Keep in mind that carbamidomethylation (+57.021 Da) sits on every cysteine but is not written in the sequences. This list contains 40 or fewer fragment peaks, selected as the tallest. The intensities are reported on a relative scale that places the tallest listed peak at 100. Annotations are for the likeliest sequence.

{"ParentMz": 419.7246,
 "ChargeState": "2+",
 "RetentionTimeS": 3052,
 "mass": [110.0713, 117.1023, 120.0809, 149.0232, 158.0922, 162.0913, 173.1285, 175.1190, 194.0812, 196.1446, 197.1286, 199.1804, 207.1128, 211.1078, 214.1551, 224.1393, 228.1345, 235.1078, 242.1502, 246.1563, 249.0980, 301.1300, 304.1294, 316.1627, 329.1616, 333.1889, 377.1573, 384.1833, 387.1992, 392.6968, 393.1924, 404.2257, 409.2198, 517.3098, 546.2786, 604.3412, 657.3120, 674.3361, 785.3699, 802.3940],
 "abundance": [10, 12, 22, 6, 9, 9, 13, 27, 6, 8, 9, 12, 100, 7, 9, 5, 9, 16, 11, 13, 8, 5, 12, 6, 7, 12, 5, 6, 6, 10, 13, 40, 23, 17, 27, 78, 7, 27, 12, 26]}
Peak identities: 120.0809: immonium F, 158.0922: y1-NH3, 175.1190: y1, 207.1128: a2, 235.1078: b2, 242.1502: internal IAG, 304.1294: b3-H2O, 316.1627: y3-NH3, 333.1889: y3, 387.1992: y4-NH3, 404.2257: y4, 517.3098: y5, 604.3412: y6
Proposed peptide: SFSIAGTR
Estimated probability: 99%
Not ruled out: none in contention
PTMs: none
Chemical formula: C36H59N11O12
Monoisotopic mass: 837.4345 Da
Precursor mass error: +0.2 ppm
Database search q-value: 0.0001
Source protein: NADPH-dependent FMN reductase-like domain-containing protein (Rv3054c, P95105)
Taxon: Mycobacterium tuberculosis
Order not shown by the fragments: S1-F2, G6-T7
Probably mixed in: VQLLQQHYAR/3 at m/z 419.24, with 228.1345: b2, 246.1563: y2, 409.2198: y3, 546.2786: y4, 674.3361: y5, 802.3940: y6

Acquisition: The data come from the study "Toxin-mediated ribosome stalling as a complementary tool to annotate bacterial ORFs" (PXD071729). The sample was obtained from Mycobacterium tuberculosis H37Rv. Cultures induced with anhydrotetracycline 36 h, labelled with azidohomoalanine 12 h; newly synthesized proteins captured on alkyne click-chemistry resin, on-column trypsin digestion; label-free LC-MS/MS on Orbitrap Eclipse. The protein sample was treated with trypsin for digestion. The mass spectrometer was Orbitrap Eclipse.